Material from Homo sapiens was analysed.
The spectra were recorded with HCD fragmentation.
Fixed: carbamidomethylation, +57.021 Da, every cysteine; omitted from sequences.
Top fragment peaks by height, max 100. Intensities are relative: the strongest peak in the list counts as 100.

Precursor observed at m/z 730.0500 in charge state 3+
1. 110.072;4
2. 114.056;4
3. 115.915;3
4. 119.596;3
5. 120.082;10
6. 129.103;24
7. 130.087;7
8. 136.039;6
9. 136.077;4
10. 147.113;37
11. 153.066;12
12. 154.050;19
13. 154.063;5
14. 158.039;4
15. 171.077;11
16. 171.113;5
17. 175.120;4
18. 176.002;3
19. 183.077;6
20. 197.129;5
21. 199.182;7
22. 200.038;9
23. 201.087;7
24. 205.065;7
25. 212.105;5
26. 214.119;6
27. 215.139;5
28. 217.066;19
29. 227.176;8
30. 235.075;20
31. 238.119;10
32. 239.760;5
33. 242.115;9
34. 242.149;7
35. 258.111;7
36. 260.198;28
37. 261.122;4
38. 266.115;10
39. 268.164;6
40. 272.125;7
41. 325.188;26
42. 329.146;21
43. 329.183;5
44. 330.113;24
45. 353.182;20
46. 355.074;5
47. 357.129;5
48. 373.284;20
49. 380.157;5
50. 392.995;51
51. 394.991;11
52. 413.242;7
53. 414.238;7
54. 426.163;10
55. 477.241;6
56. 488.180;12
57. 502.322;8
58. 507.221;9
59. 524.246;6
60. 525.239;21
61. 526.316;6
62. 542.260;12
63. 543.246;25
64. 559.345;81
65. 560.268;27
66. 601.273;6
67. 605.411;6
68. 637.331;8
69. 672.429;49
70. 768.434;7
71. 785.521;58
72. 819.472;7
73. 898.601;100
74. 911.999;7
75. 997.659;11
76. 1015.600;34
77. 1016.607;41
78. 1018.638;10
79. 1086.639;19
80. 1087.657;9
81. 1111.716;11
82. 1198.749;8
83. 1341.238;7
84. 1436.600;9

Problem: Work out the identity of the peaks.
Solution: 129.103 y1-H2O, 130.087 y1-NH3, 147.113 y1, 260.198 y2, 373.284 y3, 413.242 int(IIGE), 414.238 int(SNVL), 502.322 y4, 559.345 y5, 672.429 y6, 785.521 y7, 898.601 y8, 997.659 y9, 1111.716 y10, 1198.749 y11

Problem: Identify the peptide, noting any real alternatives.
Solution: QDDVTGDGTTSNVLIIGELLK - high, 99%

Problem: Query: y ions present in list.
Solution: y1, y2, y3, y4, y5, y6, y7, y8, y9, y10 and y11.

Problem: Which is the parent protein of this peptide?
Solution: T-complex protein 1 subunit zeta-2 (CCT6B, Q92526), residues 84 to 104.

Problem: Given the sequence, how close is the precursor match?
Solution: The calculated value is m/z 730.0496, and the resulting error is +0.5 ppm.

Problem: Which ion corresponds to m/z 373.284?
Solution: At m/z 373.284 the ion is y3, which denotes the last 3 residues (LLK), charge 1+.